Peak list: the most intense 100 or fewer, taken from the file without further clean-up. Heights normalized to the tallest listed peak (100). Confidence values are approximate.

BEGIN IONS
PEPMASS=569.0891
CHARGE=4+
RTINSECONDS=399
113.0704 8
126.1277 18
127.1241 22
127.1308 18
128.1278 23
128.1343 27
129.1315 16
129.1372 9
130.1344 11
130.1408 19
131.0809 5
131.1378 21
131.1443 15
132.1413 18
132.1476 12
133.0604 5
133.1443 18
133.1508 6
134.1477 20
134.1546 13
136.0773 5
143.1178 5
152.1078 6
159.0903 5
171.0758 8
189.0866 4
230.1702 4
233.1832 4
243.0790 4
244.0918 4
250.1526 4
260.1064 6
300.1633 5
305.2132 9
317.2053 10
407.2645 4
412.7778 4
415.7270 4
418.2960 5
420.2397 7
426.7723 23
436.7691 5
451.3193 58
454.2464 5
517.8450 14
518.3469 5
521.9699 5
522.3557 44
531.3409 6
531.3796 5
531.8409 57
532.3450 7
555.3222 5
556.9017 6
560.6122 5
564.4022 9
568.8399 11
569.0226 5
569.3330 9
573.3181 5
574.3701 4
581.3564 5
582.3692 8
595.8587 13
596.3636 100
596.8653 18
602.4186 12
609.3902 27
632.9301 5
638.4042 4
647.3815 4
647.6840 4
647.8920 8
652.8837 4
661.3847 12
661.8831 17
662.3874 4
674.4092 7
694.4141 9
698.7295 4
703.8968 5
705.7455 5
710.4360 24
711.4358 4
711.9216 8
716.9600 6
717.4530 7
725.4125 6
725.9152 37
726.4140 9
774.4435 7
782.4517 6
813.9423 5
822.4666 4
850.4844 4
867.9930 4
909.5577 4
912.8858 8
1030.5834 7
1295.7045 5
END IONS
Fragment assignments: 451.3193: y1, 522.3557: y2, 609.3902: y3, 710.4360: y4, 420.2397: b1, 426.7723: b2(2+), 531.8409: b4(2+), 596.3636: b5(2+), 661.8831: b6(2+), 725.9152: b7(2+), 782.4517: b8(2+), 652.8837: b6-H2O(2+), 171.0758: int TS-H2O, 189.0866: int TS, 260.1064: int MQ, 305.2132: cleaved tag, 126.1277: reporter, 127.1241: reporter, 127.1308: reporter, 128.1278: reporter, 128.1343: reporter, 129.1315: reporter, 129.1372: reporter, 130.1344: reporter, 130.1408: reporter, 131.1378: reporter, 131.1443: reporter, 132.1413: reporter, 132.1476: reporter, 133.1443: reporter, 133.1508: reporter, 134.1477: reporter, 134.1546: reporter, 532.3450: b4(2+) isotope, 596.8653: b5(2+) isotope, 662.3874: b6(2+) isotope, 711.4358: y4 isotope, 726.4140: b7(2+) isotope
Assignment: [+304.2071]-DK[+304.2071]PIEMQLTSAK[+304.2071] (confidence 99%)
Modifications: a TMTpro tag on the N-terminus, a TMTpro tag on K2 and a TMTpro tag on K12
Molecular formula: C82[13C]21H176N18[15N]6O29S
Calculated mass: 2272.3282 Da
Backbone bonds with an ion: 10 of 11
Organism: Homo sapiens

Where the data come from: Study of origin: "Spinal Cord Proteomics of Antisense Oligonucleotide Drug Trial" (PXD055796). Species of origin: Homo sapiens. Conditions of this sample: run type: fraction series; material: spinal cord tissue; extract: high-pH reversed-phase peptide fraction; fraction: 05. Proteins were proteolysed with trypsin. Instrument and fragmentation method: Orbitrap Astral, HCD.